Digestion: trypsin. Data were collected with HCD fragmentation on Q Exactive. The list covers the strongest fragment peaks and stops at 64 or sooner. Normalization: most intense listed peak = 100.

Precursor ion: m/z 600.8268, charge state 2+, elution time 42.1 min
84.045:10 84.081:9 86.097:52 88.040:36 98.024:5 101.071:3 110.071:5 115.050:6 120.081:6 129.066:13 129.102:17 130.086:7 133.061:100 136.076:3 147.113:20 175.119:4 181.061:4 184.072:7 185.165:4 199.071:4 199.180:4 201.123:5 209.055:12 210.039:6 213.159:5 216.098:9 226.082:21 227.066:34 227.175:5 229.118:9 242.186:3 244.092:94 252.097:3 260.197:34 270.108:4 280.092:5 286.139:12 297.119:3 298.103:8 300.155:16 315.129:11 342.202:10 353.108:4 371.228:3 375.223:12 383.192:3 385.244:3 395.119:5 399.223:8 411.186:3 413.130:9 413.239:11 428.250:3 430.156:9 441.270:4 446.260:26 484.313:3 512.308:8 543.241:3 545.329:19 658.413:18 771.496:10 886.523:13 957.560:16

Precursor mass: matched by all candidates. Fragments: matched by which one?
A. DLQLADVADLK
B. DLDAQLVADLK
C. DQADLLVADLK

Candidate C. Totals of matched b and y ions: 6 for A, 8 for B and 13 for C.

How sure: confident
What each peak is: 84.045 Imm-Q-NH3; 84.081 Imm-K-NH3; 86.097 Imm-L/I; 88.040 a1; 101.071 Imm-Q; 129.102 y1-H2O; 130.086 y1-NH3; 147.113 y1; 185.165 internal-LV-CO; 199.180 internal-LL-CO; 201.123 internal-DL-CO; 213.159 internal-LV; 216.098 a2; 226.082 b2-H2O; 227.066 b2-NH3; 227.175 internal-LL; 229.118 internal-DL; 242.186 y2-H2O; 244.092 b2; 260.197 y2; 286.139 internal-VAD; 297.119 b3-H2O; 298.103 b3-NH3; 300.155 internal-ADL; 315.129 b3; 342.202 internal-DLL; 375.223 y3; 399.223 internal-LVAD; 413.130 b4-NH3; 413.239 internal-ADLL; 428.250 y4-H2O; 430.156 b4; 441.270 internal-DLLV; 446.260 y4; 543.241 b5; 545.329 y5; 658.413 y6; 771.496 y7; 886.523 y8; 957.560 y9